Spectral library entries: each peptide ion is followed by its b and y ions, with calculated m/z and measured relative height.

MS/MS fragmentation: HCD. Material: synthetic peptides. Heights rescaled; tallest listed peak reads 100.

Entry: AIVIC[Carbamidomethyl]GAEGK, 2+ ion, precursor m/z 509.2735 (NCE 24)
#1 (147.113,1) [y_1]
#2 (185.128,66) [b_2]
#3 (204.134,5) [y_2]
#4 (284.197,42) [b_3]
#5 (311.137,2) [y_6^2]
#6 (333.177,3) [y_3]
#7 (367.679,7) [y_7^2]
#8 (397.281,6) [b_4]
#9 (404.214,1) [y_4]
#10 (417.213,36) [y_8^2]
#11 (461.235,17) [y_5]
#12 (473.755,3) [y_9^2]
#13 (557.312,2) [b_5]
#14 (614.333,1) [b_6]
#15 (621.266,66) [y_6]
#16 (685.370,1) [b_7]
#17 (734.350,76) [y_7]
#18 (814.413,1) [b_8]
#19 (833.419,100) [y_8]
#20 (871.434,1) [b_9]
#21 (946.503,1) [y_9]

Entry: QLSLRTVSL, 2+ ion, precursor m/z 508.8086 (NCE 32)
#1 (132.102,68) [y_1]
#2 (219.134,35) [y_2]
#3 (242.150,13) [b_2]
#4 (443.261,13) [b_8^2]
#5 (575.351,15) [y_5]
#6 (688.435,11) [y_6]
#7 (775.467,100) [y_7]
#8 (798.483,8) [b_7]
#9 (888.551,14) [y_8]

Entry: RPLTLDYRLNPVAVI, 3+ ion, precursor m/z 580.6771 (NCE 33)
#1 (132.102,19) [y_1]
#2 (231.170,11) [y_2]
#3 (254.161,1) [b_2]
#4 (302.207,1) [y_3]
#5 (367.245,3) [b_3]
#6 (468.293,2) [b_4]
#7 (508.288,1) [b_8^2]
#8 (564.830,2) [b_9^2]
#9 (621.851,64) [b_10^2]
#10 (670.378,4) [b_11^2]
#11 (696.404,14) [b_6]
#12 (719.912,26) [b_12^2]
#13 (755.430,100) [b_13^2]
#14 (804.965,29) [b_14^2]

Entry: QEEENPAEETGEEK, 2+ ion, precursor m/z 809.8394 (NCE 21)
#1 (147.113,6) [y_1]
#2 (258.108,18) [b_2]
#3 (276.155,9) [y_2]
#4 (387.151,7) [b_3]
#5 (405.198,2) [y_3]
#6 (462.219,14) [y_4]
#7 (495.225,5) [y_9^2]
#8 (516.194,10) [b_4]
#9 (552.246,7) [y_10^2]
#10 (563.267,18) [y_5]
#11 (616.768,3) [y_11^2]
#12 (630.237,19) [b_5]
#13 (681.289,5) [y_12^2]
#14 (692.310,26) [y_6]
#15 (727.289,1) [b_6]
#16 (745.810,2) [y_13^2]
#17 (798.326,4) [b_7]
#18 (821.352,18) [y_7]
#19 (892.389,7) [y_8]
#20 (927.369,4) [b_8]
#21 (989.442,100) [y_9]
#22 (1056.412,3) [b_9]
#23 (1103.485,26) [y_10]
#24 (1157.459,2) [b_10]
#25 (1214.481,2) [b_11]
#26 (1232.528,9) [y_11]
#27 (1343.523,3) [b_12]
#28 (1361.570,17) [y_12]
#29 (1472.566,2) [b_13]
#30 (1490.613,1) [y_13]

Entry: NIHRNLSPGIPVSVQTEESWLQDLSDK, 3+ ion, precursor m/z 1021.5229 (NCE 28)
#1 (147.113,4) [y_1]
#2 (228.134,4) [b_2]
#3 (262.140,6) [y_2]
#4 (349.172,19) [y_3]
#5 (365.193,3) [b_3]
#6 (374.714,2) [b_6^2]
#7 (418.230,8) [b_7^2]
#8 (462.256,10) [y_4]
#9 (466.757,2) [b_8^2]
#10 (495.267,33) [b_9^2]
#11 (521.294,3) [b_4]
#12 (551.809,39) [b_10^2]
#13 (577.283,18) [y_5]
#14 (600.336,12) [b_11^2]
#15 (635.337,2) [b_5]
#16 (649.870,12) [b_12^2]
#17 (693.386,9) [b_13^2]
#18 (705.341,17) [y_6]
#19 (742.920,4) [b_14^2]
#20 (748.421,11) [b_6]
#21 (789.868,1) [y_13^2]
#22 (806.950,8) [b_15^2]
#23 (818.425,25) [y_7]
#24 (835.453,34) [b_7]
#25 (857.473,4) [b_16^2]
#26 (921.995,2) [b_17^2]
#27 (980.979,22) [y_17^2]
#28 (986.516,6) [b_18^2]
#29 (989.528,12) [b_9]
#30 (1004.505,15) [y_8]
#31 (1030.032,3) [b_19^2]
#32 (1091.537,20) [y_9]
#33 (1102.612,100) [b_10]
#34 (1114.558,9) [y_20^2]
#35 (1179.614,1) [b_21^2]
#36 (1220.579,15) [y_10]
#37 (1243.643,1) [b_22^2]
#38 (1298.733,9) [b_12]
#39 (1349.622,14) [y_11]
#40 (1357.698,1) [b_24^2]
#41 (1385.765,3) [b_13]
#42 (1450.670,24) [y_12]
#43 (1484.833,6) [b_14]
#44 (1578.728,12) [y_13]
#45 (1612.892,1) [b_15]
#46 (1677.797,3) [y_14]
#47 (1764.829,8) [y_15]
#48 (1960.950,5) [y_17]